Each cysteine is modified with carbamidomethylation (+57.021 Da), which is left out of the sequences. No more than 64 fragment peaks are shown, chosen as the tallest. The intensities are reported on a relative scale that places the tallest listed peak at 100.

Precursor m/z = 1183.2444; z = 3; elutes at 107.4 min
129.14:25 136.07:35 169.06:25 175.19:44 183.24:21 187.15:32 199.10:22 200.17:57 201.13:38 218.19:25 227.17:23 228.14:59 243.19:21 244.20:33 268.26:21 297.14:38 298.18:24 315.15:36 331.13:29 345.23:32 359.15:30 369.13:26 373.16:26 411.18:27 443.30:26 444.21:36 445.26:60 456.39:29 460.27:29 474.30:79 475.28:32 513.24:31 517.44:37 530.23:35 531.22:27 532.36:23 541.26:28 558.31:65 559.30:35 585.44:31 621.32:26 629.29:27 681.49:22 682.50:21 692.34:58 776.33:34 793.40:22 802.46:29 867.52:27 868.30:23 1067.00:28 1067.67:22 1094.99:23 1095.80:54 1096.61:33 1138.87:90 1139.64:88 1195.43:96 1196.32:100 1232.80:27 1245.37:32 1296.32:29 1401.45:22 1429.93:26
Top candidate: VSVGAYNGPNTVLSGPGEDLEEIVERFEDEGIR (very likely)
Molecular formula: C153H239N41O56
Matched intensity: 26%
Bonds covered: 9 of 32
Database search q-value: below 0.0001
From protein: Polyketide synthase (pks, Q3L885)
Residues: 2250-2282
Species: Mycolicibacterium smegmatis
Observed mass: 3546.711 Da
Order taken from the database: V1-S2, V3-V12, P16-D19, L20-D29, G31-I32
Labelled peaks:
mz,ion
175.19,y1
345.23,y3
474.30,y4
867.52,y14^2
1067.00,y18^2
1094.99,y19^2
1138.87,y20^2
1195.43,y21^2
187.15,b2
456.39,y4-H2O
169.06,b2-H2O
268.26,b3-H2O
136.07,imm. Y
475.28,y4 M+1

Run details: The material is from Mycolicibacterium smegmatis. Whole-cell proteomics of Mycobacterium smegmatis wild type and a nagA deletion mutant grown in 7H9 medium to mid-exponential phase. The study asks how loss of the GlcNAc-6-P deacetylase NagA changes cell wall related protein abundance. Sample conditions: material: whole cells; medium: Middlebrook 7H9; time: mid-exponential phase (OD600 0.8); genotype: wild type. The peptides come from proteins digested with trypsin. Run on Orbitrap Fusion. Fragments were measured at unit resolution, so match them within 0.5 m/z.